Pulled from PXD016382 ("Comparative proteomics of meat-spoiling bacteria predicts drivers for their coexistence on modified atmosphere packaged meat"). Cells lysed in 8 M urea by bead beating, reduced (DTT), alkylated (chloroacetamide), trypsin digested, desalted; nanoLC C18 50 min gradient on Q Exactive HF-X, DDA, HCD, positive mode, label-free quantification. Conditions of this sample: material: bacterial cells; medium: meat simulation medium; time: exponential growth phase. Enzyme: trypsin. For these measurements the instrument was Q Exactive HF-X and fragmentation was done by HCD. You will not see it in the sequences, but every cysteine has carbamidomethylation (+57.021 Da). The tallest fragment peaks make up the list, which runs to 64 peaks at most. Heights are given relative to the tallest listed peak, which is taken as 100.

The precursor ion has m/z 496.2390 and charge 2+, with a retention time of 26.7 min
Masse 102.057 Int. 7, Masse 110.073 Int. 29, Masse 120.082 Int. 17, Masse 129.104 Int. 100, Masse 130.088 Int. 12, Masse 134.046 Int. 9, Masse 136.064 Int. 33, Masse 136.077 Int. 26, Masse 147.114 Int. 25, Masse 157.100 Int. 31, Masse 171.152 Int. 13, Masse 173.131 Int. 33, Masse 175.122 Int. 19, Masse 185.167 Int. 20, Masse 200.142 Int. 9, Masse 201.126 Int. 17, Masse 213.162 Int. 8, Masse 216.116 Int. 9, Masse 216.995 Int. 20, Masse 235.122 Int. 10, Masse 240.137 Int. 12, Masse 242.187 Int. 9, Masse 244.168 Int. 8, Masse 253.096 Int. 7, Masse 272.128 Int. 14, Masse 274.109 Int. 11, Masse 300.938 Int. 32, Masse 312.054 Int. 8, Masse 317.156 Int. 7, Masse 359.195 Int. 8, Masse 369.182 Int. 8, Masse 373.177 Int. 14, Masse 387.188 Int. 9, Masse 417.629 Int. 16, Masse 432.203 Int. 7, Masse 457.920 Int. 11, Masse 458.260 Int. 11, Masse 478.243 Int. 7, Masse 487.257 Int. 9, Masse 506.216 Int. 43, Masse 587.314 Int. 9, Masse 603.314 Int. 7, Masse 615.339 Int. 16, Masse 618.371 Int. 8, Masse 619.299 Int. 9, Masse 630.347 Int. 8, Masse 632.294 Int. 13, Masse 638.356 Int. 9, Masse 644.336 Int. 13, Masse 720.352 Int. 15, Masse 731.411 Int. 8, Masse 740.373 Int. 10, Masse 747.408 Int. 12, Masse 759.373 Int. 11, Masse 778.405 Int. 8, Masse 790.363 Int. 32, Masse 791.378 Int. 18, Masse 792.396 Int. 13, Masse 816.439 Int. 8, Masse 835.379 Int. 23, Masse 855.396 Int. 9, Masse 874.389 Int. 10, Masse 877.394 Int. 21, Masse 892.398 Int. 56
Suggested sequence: VGDTIKEDD (99%)
Modifications: none | Chemical formula: C40H66N10O19 | Precursor mass error: +13.0 ppm | Bond coverage: 6 of 8 | Protein: Dihydrolipoamide acetyltransferase component of pyruvate dehydrogenase complex (RAK27_16750, A0AAW9K7Y3) | Protein positions: 26-34 | Species: Carnobacterium maltaromaticum | Neutral mass: 990.463 Da
Fragment matches:
m/z 129.10: a2
m/z 892.40: y8
m/z 506.22: y4
m/z 157.10: b2
m/z 835.38: y7
m/z 720.35: y6
m/z 373.18: b4
m/z 272.13: b3
m/z 274.11: internal GDT
m/z 874.39: y8-H2O
m/z 134.05: y1
m/z 619.30: y5
m/z 102.06: E immonium